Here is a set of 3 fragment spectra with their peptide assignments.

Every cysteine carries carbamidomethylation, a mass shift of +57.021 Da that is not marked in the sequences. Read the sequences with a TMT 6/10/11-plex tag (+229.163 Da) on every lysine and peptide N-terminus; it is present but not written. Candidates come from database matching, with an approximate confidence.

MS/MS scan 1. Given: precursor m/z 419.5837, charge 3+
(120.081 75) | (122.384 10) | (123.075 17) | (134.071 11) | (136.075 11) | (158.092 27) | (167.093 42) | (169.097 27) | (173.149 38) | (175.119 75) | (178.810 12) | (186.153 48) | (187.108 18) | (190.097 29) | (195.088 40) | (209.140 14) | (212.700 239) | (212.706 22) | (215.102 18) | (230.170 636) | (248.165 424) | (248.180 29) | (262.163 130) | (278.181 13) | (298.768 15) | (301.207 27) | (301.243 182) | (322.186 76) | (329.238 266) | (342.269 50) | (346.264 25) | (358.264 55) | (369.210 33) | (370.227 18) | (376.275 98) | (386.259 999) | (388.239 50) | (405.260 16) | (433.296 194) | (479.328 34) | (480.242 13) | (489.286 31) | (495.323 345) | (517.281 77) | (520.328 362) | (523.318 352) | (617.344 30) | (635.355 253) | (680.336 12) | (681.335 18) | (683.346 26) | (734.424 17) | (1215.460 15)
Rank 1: VGHVDSGK
Estimated confidence: 99%
Precursor error: +0.2 ppm | Precursor neutral mass: 1255.729 Da | Specificity: one end was not made by the enzyme
Assignments:
(120.081 75) [?] | (122.384 10) [?] | (123.075 17) [?] | (134.071 11) [?] | (136.075 11) [?] | (158.092 27) [?] | (167.093 42) [int GH-CO] | (169.097 27) [?] | (173.149 38) [?] | (175.119 75) [?] | (178.810 12) [?] | (186.153 48) [?] | (187.108 18) [int VD-CO] | (190.097 29) [?] | (195.088 40) [int GH] | (209.140 14) [?] | (212.700 239) [?] | (212.706 22) [?] | (215.102 18) [int VD] | (230.170 636) [whole tag] | (248.165 424) [?] | (248.180 29) [?] | (262.163 130) [b3(2+)] | (278.181 13) [?] | (298.768 15) [?] | (301.207 27) [?] | (301.243 182) [a1] | (322.186 76) [?] | (329.238 266) [b1] | (342.269 50) [?] | (346.264 25) [?] | (358.264 55) [a2] | (369.210 33) [b5(2+)] | (370.227 18) [?] | (376.275 98) [y1] | (386.259 999) [b2] | (388.239 50) [?] | (405.260 16) [?] | (433.296 194) [y2] | (479.328 34) [?] | (480.242 13) [?] | (489.286 31) [?] | (495.323 345) [a3] | (517.281 77) [?] | (520.328 362) [y3] | (523.318 352) [b3] | (617.344 30) [y4-H2O] | (635.355 253) [y4] | (680.336 12) [?] | (681.335 18) [?] | (683.346 26) [?] | (734.424 17) [y5] | (1215.460 15) [?]

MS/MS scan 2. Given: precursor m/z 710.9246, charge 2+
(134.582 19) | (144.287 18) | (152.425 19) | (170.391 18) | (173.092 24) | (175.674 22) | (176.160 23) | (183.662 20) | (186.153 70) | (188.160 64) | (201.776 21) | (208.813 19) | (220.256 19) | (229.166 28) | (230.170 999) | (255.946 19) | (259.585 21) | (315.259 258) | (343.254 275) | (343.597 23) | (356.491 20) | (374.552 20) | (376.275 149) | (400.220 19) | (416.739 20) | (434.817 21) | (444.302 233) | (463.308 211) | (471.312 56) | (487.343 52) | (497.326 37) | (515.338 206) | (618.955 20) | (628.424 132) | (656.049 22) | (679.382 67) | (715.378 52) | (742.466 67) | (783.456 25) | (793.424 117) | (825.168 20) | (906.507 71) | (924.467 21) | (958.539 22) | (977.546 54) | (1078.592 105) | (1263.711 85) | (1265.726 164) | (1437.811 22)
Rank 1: ITALNSESK
Estimated confidence: 99%
Precursor error: +0.5 ppm | Precursor neutral mass: 1419.835 Da | Specificity: one end was not made by the enzyme
Assignments:
(134.582 19) [?] | (144.287 18) [?] | (152.425 19) [?] | (170.391 18) [?] | (173.092 24) [int TA] | (175.674 22) [?] | (176.160 23) [?] | (183.662 20) [?] | (186.153 70) [?] | (188.160 64) [?] | (201.776 21) [?] | (208.813 19) [?] | (220.256 19) [?] | (229.166 28) [?] | (230.170 999) [whole tag] | (255.946 19) [?] | (259.585 21) [?] | (315.259 258) [a1] | (343.254 275) [b1] | (343.597 23) [?] | (356.491 20) [?] | (374.552 20) [?] | (376.275 149) [y1] | (400.220 19) [int TALN] | (416.739 20) [?] | (434.817 21) [?] | (444.302 233) [b2] | (463.308 211) [y2] | (471.312 56) [?] | (487.343 52) [a3] | (497.326 37) [b3-H2O] | (515.338 206) [b3] | (618.955 20) [?] | (628.424 132) [b4] | (656.049 22) [?] | (679.382 67) [y4] | (715.378 52) [?] | (742.466 67) [b5] | (783.456 25) [?] | (793.424 117) [y5] | (825.168 20) [?] | (906.507 71) [y6] | (924.467 21) [?] | (958.539 22) [b7] | (977.546 54) [y7] | (1078.592 105) [y8] | (1263.711 85) [?] | (1265.726 164) [?] | (1437.811 22) [?]

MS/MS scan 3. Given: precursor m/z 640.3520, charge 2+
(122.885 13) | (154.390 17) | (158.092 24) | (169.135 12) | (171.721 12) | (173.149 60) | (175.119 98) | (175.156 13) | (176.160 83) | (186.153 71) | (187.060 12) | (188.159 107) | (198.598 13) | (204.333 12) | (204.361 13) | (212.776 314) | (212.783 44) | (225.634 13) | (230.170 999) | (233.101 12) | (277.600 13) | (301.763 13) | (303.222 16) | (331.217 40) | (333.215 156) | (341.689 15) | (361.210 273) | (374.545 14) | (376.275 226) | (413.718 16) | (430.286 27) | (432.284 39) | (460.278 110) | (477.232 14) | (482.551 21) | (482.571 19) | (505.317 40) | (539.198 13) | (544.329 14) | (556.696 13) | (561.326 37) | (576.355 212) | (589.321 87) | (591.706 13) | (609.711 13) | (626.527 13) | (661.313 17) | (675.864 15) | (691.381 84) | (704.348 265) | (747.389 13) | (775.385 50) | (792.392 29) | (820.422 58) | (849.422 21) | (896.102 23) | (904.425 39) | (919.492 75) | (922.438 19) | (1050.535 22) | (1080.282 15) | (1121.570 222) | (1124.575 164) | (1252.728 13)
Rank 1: MVQ[Deamidated]DAEK
Estimated confidence: 99%
Precursor error: -0.1 ppm | Precursor neutral mass: 1278.689 Da
Assignments:
(122.885 13) [?] | (154.390 17) [?] | (158.092 24) [?] | (169.135 12) [?] | (171.721 12) [?] | (173.149 60) [?] | (175.119 98) [?] | (175.156 13) [?] | (176.160 83) [?] | (186.153 71) [?] | (187.060 12) [?] | (188.159 107) [?] | (198.598 13) [?] | (204.333 12) [?] | (204.361 13) [?] | (212.776 314) [?] | (212.783 44) [?] | (225.634 13) [?] | (230.170 999) [whole tag] | (233.101 12) [?] | (277.600 13) [?] | (301.763 13) [?] | (303.222 16) [?] | (331.217 40) [?] | (333.215 156) [a1] | (341.689 15) [?] | (361.210 273) [b1] | (374.545 14) [?] | (376.275 226) [y1] | (413.718 16) [?] | (430.286 27) [?] | (432.284 39) [a2] | (460.278 110) [b2] | (477.232 14) [?] | (482.551 21) [?] | (482.571 19) [?] | (505.317 40) [y2] | (539.198 13) [?] | (544.329 14) [?] | (556.696 13) [?] | (561.326 37) [a3] | (576.355 212) [y3] | (589.321 87) [b3] | (591.706 13) [?] | (609.711 13) [?] | (626.527 13) [?] | (661.313 17) [?] | (675.864 15) [?] | (691.381 84) [y4] | (704.348 265) [b4] | (747.389 13) [a5] | (775.385 50) [b5] | (792.392 29) [?] | (820.422 58) [y5] | (849.422 21) [?] | (896.102 23) [?] | (904.425 39) [b6] | (919.492 75) [y6] | (922.438 19) [?] | (1050.535 22) [?] | (1080.282 15) [?] | (1121.570 222) [?] | (1124.575 164) [?] | (1252.728 13) [?]

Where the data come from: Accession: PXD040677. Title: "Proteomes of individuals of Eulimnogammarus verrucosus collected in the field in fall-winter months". Derived from Eulimnogammarus verrucosus. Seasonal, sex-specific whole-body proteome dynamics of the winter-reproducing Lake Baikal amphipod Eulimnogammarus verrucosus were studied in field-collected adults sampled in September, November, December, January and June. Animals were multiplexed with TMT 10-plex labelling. Digest: trypsin. Source instrument: Q Exactive HF. Fragment peaks have been charge-reduced to 1+ wherever their charge could be determined.